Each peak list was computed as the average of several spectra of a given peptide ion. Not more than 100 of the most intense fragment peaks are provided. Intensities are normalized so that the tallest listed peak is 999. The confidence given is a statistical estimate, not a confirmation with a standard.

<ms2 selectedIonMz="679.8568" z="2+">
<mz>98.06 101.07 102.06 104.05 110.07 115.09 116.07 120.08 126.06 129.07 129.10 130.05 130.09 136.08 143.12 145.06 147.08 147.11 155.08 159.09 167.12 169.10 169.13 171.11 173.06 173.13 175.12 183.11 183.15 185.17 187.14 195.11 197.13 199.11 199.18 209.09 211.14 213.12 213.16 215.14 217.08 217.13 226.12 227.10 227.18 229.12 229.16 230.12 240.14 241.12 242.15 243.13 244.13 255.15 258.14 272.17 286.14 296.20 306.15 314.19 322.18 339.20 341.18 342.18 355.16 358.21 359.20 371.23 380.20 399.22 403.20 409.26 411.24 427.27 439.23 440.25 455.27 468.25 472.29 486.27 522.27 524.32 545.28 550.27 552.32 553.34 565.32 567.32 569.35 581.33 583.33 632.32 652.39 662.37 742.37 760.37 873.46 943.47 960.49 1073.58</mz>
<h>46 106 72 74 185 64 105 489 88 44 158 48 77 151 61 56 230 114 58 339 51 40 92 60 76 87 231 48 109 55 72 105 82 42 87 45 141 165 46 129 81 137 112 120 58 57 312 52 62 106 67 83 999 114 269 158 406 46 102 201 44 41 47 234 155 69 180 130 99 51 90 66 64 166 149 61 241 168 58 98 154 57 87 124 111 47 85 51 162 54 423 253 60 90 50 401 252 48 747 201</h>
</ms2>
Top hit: N[Deamidated]GLLSIQSWSPR
Assignment confidence: very high, 99%
Other contenders: n/a
Explained intensity: 34% | Bond coverage: 10 of 11 | Protein: tRNA (guanine-N(1)-)-methyltransferase (trmD, P0A873) | Protein positions: 28-39 | Organism: Escherichia coli
Fragment matches: 175.12 y1+, 272.17 y2+, 359.20 y3+, 545.28 y4+, 632.32 y5+, 760.37 y6+, 873.46 y7+, 960.49 y8+, 1073.58 y9+, 173.06 b2+, 286.14 b3+, 399.22 b4+, 255.15 y2-NH3+, 342.18 y3-NH3+, 742.37 y6-H2O+, 943.47 y8-NH3+, 468.25 b5-H2O+, 581.33 b6-H2O+, 145.06 a2+, 258.14 a3+, 371.23 a4+, 101.07 imm Q, 159.09 imm W

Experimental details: The biological source of the sample is Escherichia coli. The experiment used HCD for fragmentation.